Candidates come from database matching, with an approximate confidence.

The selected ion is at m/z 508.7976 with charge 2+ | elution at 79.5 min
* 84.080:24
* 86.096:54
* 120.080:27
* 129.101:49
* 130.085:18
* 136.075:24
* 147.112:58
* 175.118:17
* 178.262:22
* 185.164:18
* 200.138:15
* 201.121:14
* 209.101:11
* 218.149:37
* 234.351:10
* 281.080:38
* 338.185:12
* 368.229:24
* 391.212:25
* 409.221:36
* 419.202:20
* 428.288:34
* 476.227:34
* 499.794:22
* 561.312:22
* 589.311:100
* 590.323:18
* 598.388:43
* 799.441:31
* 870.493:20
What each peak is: 147.112 -> y1 +K, 218.149 -> y2 +A, 428.288 -> y4 +PL, 598.388 -> y6 +GL, 368.229 -> y7(2+) +H, 419.202 -> b4, 476.227 -> b5 +G, 589.311 -> b6 +L, 799.441 -> b8 +PL, 870.493 -> b9 +A, 129.101 -> y1-H2O, 130.085 -> y1-NH3, 200.138 -> y2-H2O, 201.121 -> y2-NH3, 561.312 -> a6, 499.794 -> prec-H2O(2+), 84.080 -> K-NH3 immonium, 86.096 -> L/I immonium
First choice: [-17.0265]-QLGHGLPLAK
Conf.: almost certain, 99%
Molecular formula: C47H77N13O12
Calculated mass: 1015.5815 Da
Mass error: -0.8 ppm
Neutral mass: 1015.581 Da
Order taken from the database: Q1-G3, P7-L8

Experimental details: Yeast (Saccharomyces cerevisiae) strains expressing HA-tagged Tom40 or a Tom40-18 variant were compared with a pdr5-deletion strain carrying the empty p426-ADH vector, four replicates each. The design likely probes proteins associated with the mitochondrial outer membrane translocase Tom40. Sample details: organism: Saccharomyces cerevisiae. Digest: trypsin. Fragmentation used: HCD.